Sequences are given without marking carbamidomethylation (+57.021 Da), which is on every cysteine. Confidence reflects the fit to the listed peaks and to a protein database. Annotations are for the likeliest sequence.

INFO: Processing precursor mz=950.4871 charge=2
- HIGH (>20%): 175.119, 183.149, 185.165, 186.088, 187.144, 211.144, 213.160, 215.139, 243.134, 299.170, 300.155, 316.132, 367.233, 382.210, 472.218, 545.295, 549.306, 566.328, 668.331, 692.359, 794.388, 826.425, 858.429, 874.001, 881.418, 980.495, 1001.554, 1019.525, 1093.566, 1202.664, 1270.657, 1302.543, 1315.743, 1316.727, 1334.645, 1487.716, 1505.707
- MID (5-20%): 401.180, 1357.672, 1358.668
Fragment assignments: 316.132 internal-PAM(+15.99) | 382.210 internal-PIGN | 545.295 y5 | 549.306 b6-NH3 | 566.328 b6 | 692.359 y6 | 826.425 y16-CH4SO++ | 858.429 y16++ | 1019.525 y9 | 1334.645 y12 | 1505.707 y14
Call: LAPIGNPAM(+15.99)PMVFPDSVK
Probability: 90%
Modified residues: oxidation on M9
Monoisotopic mass: 1898.9634 Da
Mass error: -2.0 ppm
Share of listed intensity explained: 37%
Cleavages seen: 6 of 17
Taxon: Aquifex aeolicus
Neutral mass: 1898.960 Da
Order taken from the database: L1-A2, P3-I4, G5-N6, P7-M9, P10-V12, P14-K18
Probable second peptide in the scan: ELGIETYLVSGSESSTVK, 2+, precursor 949.98. Ions: 243.134 b2 | 300.155 b3 | 794.388 y8 | 881.418 y9 | 1093.566 y11 | 1357.672 y13

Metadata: The material is from Aquifex aeolicus. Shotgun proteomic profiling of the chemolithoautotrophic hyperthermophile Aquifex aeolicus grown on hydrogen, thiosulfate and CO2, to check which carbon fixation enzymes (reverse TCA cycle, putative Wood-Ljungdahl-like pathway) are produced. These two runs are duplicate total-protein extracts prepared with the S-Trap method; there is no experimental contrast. Sample conditions: strain: VF5; material: cells; medium: SME mineral medium with thiosulfate under H2/CO2; time: late exponential phase; extract: total protein extract (5% SDS), S-Trap digestion. Proteolysis was carried out with trypsin. For these measurements the instrument was Q Exactive and fragmentation was done by HCD.